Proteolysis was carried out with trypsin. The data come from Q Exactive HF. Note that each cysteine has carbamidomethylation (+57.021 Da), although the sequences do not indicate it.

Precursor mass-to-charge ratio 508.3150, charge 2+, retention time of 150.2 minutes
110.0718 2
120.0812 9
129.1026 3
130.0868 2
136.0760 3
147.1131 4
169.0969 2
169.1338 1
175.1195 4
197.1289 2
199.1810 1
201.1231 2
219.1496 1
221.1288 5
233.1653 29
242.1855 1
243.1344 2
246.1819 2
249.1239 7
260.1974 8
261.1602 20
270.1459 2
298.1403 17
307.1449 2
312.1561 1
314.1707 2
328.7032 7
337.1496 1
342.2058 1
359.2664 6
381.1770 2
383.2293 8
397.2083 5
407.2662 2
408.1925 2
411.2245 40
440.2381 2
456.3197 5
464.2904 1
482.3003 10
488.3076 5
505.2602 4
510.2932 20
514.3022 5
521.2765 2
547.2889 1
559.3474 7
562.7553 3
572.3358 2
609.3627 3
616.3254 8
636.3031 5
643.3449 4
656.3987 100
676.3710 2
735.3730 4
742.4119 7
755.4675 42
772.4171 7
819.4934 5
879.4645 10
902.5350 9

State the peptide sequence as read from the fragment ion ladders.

Since the precursor at m/z 508.3150 has charge 2+, its neutral mass is 1014.615 Da.

From the C-terminus, the y series, with water plus one proton (19.018) as its origin:
y1 147.1131: +128.0953 = K
y2 246.1819: +99.0688 = V
y3 359.2664: +113.0845 = L/I
y4 488.3076: +129.0412 = E
y5 559.3474: +71.0398 = A
y6 656.3987: +97.0513 = P
y7 755.4675: +99.0688 = V
y8 902.5350: +147.0675 = F
MH+ exceeds the last y ion by 113.09, corresponding to L/I

The matched sequence, LFVPAELVK, has a theoretical mass of 1014.611 Da. The steps do not tell L from I, so the letters chosen there are not shown by the ladders.

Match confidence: firm, 99%
Peak labels: 656.3987 = y(6)+ | 755.4675 = y(7)+ | 411.2245 = internal-PAEL | 233.1653 = a(2)+ | 261.1602 = b(2)+ | 510.2932 = internal-PAELV | 298.1403 = internal-PAE | 120.0812 = imm(F) | 902.5350 = y(8)+ | 559.3474 = y(5)+ | 328.7032 = y(6)++ | 359.2664 = y(3)+ | 488.3076 = y(4)+ | 397.2083 = internal-VPAE | 147.1131 = y(1)+ | 129.1026 = y(1)-H2O+ | 314.1707 = internal-AEL | 246.1819 = y(2)+ | 169.0969 = internal-PA | 243.1344 = internal-EL | 130.0868 = y(1)-NH3+ | 197.1289 = internal-VP | 169.1338 = internal-VP-CO | 342.2058 = internal-ELV